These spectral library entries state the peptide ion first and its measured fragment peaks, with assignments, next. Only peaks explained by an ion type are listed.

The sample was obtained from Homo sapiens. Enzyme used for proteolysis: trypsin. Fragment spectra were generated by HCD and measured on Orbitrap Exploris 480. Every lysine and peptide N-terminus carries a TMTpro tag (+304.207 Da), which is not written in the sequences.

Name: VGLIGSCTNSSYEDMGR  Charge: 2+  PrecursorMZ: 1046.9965
112.087 11 immonium R-17
136.076 20 immonium Y
158.093 10 y1-17
175.119 45 y1
215.114 10 y2-17
232.141 8 y2
305.215 51 cleaved tag
346.155 7 y3-17
363.181 100 y3
376.289 22 a1
404.283 45 b1
461.304 36 b2
478.208 15 y4
546.393 16 a3
574.387 32 b3
687.471 16 b4
744.491 8 b5
926.373 7 y8-18
1058.423 7 y9
1406.537 23 y13
1519.624 17 y14
1689.728 12 y16
Probability: 99%

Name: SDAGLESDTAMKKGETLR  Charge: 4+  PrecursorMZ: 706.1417
112.087 12 immonium R-17
158.092 10 y1-17
175.119 87 y1
288.203 12 y2
305.215 58 cleaved tag
389.251 24 y3
392.247 18 b1
507.273 64 b2
575.316 23 y5
578.311 22 b3
581.686 9 y10^3+
635.332 100 b4
701.887 6 prec-17^4+
748.417 40 b5
821.494 5 y9^2+
872.027 13 y10^2+
877.459 23 b6
973.055 19 y12^2+
1079.514 24 b8
1122.630 10 y15^2+
Probability: 99%